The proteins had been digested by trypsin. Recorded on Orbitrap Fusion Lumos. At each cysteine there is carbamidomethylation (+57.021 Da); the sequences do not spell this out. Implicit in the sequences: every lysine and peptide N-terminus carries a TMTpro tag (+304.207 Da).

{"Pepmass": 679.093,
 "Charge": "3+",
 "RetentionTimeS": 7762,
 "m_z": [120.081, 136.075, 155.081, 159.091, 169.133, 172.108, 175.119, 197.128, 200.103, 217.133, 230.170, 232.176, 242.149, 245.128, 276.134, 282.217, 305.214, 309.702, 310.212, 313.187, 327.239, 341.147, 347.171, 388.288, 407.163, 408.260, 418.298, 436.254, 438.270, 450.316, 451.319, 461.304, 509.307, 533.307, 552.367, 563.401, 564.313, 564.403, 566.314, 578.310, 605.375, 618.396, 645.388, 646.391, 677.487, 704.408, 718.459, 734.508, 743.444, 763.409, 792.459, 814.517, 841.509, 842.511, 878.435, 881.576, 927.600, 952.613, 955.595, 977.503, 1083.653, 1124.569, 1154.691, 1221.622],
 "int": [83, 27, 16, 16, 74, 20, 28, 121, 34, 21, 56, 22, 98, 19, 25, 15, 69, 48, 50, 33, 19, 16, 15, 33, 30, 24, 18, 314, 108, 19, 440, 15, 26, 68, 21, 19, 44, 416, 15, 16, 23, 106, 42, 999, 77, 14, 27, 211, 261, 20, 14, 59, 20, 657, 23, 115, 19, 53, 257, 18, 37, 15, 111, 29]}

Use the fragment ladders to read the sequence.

Charge 3+ and m/z 679.093 put the neutral mass of the precursor at 2034.257 Da.

y ladder (C-terminus first), start = water + proton (19.018):
y1 451.319: +432.301 = K(+304.21)
y2 564.403: +113.084 = L/I
y3 677.487: +113.084 = L/I
y4 734.508: +57.021 = G
y5 881.576: +147.068 = F
y6 952.613: +71.037 = A
From the final y ion to the whole peptide (MH+): 1082.65 = an unassigned stretch

From a start of one proton (1.007), the b ions read from the N-terminal end:
b1 436.254: +435.247 = M with the terminal +304.21
b2 533.307: +97.053 = P
b3 646.391: +113.084 = L/I
b4 743.444: +97.053 = P
b5 842.511: +99.067 = V
b6 955.595: +113.084 = L/I
b7 1083.653: +128.058 = Q
b8 1154.691: +71.038 = A

The peptide matched here is MPIPVIQAFGILK; its mass is calculated as 2034.256 Da. The ladders do not distinguish L from I.

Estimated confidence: 99%
Peak identities: immonium F at 120.081, int(PV-28) at 169.133, int(QA-28) at 172.108, int(PV) at 197.128, int(QA) at 200.103, int(IQ) at 242.149, int(AFG) at 276.134, tag ion at 305.214, int(IPV) at 310.212, int(IQA) at 313.187, int(QAF) at 347.171, a1 at 408.260, b1 at 436.254, int(PVIQ) at 438.270, y1 at 451.319, int(PVIQA) at 509.307, b2 at 533.307, y2 at 564.403, a3 at 618.396, b3 at 646.391, y3 at 677.487, y4 at 734.508, b4 at 743.444, a5 at 814.517, b5 at 842.511, y5 at 881.576, a6 at 927.600, y6 at 952.613, b6 at 955.595, b7 at 1083.653, b8 at 1154.691